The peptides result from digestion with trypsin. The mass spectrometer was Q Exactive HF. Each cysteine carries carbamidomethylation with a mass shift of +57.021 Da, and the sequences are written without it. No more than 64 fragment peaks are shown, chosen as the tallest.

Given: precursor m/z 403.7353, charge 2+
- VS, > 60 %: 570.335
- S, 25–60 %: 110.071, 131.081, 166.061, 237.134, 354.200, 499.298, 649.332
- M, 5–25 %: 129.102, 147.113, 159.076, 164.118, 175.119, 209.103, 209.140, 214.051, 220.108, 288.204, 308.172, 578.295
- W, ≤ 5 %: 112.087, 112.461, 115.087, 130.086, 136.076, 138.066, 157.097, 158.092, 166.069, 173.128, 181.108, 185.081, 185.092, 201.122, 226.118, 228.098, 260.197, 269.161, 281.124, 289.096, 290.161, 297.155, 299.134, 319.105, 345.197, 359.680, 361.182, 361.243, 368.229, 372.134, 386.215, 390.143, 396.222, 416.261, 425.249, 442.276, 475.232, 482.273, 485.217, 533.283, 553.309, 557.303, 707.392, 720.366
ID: VHAGPAVR 99%
Modifications: none
Precursor error: +0.2 ppm
Share of listed intensity explained: 60%
Cleavages seen: 6 of 7
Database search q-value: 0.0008
Observed mass: 805.456 Da
Fragment annotation: 570.335 y6 | 354.200 y7++ | 237.134 b2 | 499.298 y5 | 110.071 immonium H | 175.119 y1 | 209.103 internal HA | 209.140 a2 | 308.172 b3 | 442.276 y4 | 181.108 internal HA-CO | 297.155 internal AGPA | 482.273 y5-NH3 | 533.283 b6 | 425.249 y4-NH3 | 707.392 y7 | 158.092 y1-NH3 | 226.118 internal AGP | 553.309 y6-NH3 | 290.161 b3-H2O | 112.087 immonium R-NH3